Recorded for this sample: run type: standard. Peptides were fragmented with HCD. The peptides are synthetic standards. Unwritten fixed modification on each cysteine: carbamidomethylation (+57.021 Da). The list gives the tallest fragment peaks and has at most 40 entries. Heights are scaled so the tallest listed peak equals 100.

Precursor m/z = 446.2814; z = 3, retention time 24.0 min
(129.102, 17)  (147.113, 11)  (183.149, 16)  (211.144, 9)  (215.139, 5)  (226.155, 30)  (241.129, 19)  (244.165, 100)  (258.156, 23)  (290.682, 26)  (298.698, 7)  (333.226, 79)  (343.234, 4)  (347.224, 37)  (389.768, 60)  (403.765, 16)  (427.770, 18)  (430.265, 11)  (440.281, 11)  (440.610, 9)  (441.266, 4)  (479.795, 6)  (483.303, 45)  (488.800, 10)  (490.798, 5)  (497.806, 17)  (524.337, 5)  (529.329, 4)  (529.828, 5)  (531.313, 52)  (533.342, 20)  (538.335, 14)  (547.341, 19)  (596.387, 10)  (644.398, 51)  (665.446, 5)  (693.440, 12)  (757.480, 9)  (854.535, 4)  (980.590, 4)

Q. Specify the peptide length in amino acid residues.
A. The peptide is 12 residues long.

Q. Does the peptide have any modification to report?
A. No modifications to list.

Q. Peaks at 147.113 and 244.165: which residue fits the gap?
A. For a gap of 97.052, the match is proline (P), with residue mass 97.053.

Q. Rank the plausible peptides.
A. TRPKPIITSVPK [99%]

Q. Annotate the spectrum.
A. {"129.102": "y1-H2O", "147.113": "y1", "183.149": "int PI-CO", "211.144": "int PI", "215.139": "int IT", "226.155": "y2-H2O", "241.129": "b2-NH3", "244.165": "y2", "258.156": "b2", "290.682": "b5++", "343.234": "y3", "347.224": "b6++", "403.765": "b7++", "427.770": "y8++", "430.265": "y4", "440.281": "p-H2O+++", "440.610": "p-NH3+++", "483.303": "b4", "488.800": "b9-H2O++", "497.806": "b9++", "531.313": "y5", "538.335": "b10-H2O++", "547.341": "b10++", "644.398": "y6", "665.446": "a6", "693.440": "b6", "757.480": "y7", "854.535": "y8"}

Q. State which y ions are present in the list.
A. y1, y2, y3, y4, y5, y6, y7 and y8.